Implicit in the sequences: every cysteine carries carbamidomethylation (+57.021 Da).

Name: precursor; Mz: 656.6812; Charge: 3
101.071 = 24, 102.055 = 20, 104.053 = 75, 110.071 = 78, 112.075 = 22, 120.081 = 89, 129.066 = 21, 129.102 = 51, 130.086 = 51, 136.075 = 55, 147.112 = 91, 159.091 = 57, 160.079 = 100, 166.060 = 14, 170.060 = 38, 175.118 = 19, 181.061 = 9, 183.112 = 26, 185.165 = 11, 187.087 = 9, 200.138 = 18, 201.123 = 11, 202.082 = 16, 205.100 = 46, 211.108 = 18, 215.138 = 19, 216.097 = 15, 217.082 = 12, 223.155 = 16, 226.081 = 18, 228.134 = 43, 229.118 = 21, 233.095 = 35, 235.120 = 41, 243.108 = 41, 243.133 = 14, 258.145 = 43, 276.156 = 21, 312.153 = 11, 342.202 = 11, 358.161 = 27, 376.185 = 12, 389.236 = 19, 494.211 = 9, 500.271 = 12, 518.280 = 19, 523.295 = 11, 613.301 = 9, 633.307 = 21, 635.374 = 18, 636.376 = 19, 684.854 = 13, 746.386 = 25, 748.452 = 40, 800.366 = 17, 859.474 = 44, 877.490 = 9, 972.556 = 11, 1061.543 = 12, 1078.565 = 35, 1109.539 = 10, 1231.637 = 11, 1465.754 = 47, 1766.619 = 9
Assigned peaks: 147.112 y1 +K; 276.156 y2 +E; 389.236 y3 +I; 518.280 y4 +E; 633.307 y5 +D; 746.386 y6 +L; 859.474 y7 +L; 972.556 y8 +L; 1231.637 y10 +CV; 684.854 y11²⁺ +H; 1465.754 y12 +P; 228.134 b2 +IN; 1109.539 b9; 129.102 y1-H2O; 130.086 y1-NH3; 258.145 y2-H2O; 500.271 y4-H2O; 211.108 b2-NH3; 200.138 a2; 342.202 internal LLD; 358.161 internal LDE; 101.071 Imm-Q; 102.055 Imm-E; 110.071 Imm-H; 120.081 Imm-F
Assignment: INQFPHCVLLLDEIEK, confident, 99%
Modified residues: only the fixed ones | Mass error: +1.6 ppm | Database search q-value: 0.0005

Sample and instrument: Peptides were produced with trypsin as the protease. The instrument was Q Exactive. These are deconvoluted peaks, so an ion of higher charge, the precursor included, can appear at its 1+ m/z.